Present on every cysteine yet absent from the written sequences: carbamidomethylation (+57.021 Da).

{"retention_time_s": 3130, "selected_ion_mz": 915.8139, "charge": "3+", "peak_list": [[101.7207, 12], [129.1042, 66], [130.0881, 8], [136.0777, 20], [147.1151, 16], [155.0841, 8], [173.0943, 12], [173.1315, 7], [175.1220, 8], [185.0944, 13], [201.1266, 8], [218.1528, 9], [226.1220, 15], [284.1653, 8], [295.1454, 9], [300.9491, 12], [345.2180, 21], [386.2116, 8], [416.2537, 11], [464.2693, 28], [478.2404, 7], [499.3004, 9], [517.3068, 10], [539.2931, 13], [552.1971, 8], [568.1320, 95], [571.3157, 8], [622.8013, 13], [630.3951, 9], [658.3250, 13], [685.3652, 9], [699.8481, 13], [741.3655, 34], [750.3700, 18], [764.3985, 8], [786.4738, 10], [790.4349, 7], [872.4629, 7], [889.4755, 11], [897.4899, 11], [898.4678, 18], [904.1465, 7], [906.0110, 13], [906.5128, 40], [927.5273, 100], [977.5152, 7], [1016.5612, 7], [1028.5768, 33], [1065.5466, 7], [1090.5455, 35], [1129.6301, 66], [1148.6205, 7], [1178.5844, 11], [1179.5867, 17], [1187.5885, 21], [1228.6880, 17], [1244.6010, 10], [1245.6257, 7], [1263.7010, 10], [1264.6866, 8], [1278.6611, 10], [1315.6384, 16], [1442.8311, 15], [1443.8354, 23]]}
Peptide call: ATASTDYLHNIGATTVTTPAELQLEK
How sure: highly likely, 90%
Mods: none; Precursor error: +12.0 ppm; Share of listed intensity explained: 51%; Order not shown by the fragments: A1-T2, A3-I11, P19-E21, Q23-E25
Ion assignments:
- y1-H2O+, 129.1042
- y1-NH3+, 130.0881
- imm Y, 136.0777
- y1+, 147.1151
- b2-H2O+, 155.0841
- b2+, 173.0943
- int TV-CO, 173.1315
- int TV, 201.1266
- b3-H2O+, 226.1220
- y8++, 464.2693
- y4-H2O+, 499.3004
- y4+, 517.3068
- int PAELQ, 539.2931
- b12++, 622.8013
- y5+, 630.3951
- b13++, 658.3250
- b14-H2O++, 699.8481
- b15-H2O++, 750.3700
- y8+, 927.5273
- y9+, 1028.5768
- y10+, 1129.6301
- y21-H2O++, 1148.6205
- b11+, 1187.5885
- y11+, 1228.6880
- b12+, 1244.6010
- y24-NH3++, 1278.6611
- b13+, 1315.6384

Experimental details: The sample: material: bacterial cells; medium: meat simulation medium; time: exponential growth phase. The sample was digested using trypsin. Measured on Q Exactive HF-X (HCD).